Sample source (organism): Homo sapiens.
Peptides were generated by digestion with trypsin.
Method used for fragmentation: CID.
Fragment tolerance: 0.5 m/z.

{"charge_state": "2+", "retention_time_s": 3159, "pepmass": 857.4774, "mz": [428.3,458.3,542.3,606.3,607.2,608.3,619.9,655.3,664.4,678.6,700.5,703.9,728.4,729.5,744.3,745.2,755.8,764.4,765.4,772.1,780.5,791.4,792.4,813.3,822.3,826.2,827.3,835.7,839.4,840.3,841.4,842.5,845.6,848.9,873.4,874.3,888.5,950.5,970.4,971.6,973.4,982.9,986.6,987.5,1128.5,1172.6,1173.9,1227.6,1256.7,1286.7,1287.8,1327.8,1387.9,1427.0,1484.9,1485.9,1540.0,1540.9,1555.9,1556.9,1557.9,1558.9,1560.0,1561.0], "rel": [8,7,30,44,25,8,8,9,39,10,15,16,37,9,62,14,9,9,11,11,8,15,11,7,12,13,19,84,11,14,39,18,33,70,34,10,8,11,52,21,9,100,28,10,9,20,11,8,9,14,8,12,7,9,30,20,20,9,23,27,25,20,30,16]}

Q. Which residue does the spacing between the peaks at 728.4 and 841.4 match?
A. The gap equals 113.0 and corresponds to leucine or isoleucine (L/I), which has a residue mass of 113.1.

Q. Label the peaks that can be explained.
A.
| m/z | ion |
|---|---|
| 428.3 | b2 or y8-H2O++ |
| 458.3 | y4 |
| 542.3 | b3 |
| 728.4 | b4 |
| 729.5 | b4 isotope |
| 744.3 | y7 |
| 745.2 | y7 isotope |
| 813.3 | a5 |
| 841.4 | b5 |
| 842.5 | b5 isotope |
| 848.9 | parent-H2O++ |
| 873.4 | y8 |
| 874.3 | y8 isotope |
| 970.4 | b6 |
| 971.6 | b6 isotope |
| 986.6 | y9 |
| 987.5 | y9 isotope |
| 1128.5 | b8 |
| 1172.6 | y10 |
| 1256.7 | b9 |
| 1286.7 | y11 |
| 1287.8 | y11 isotope |
| 1327.8 | b10 |

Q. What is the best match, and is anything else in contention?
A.
#1 (tmt)-PTNWIEGTQAVLR | confident, 99%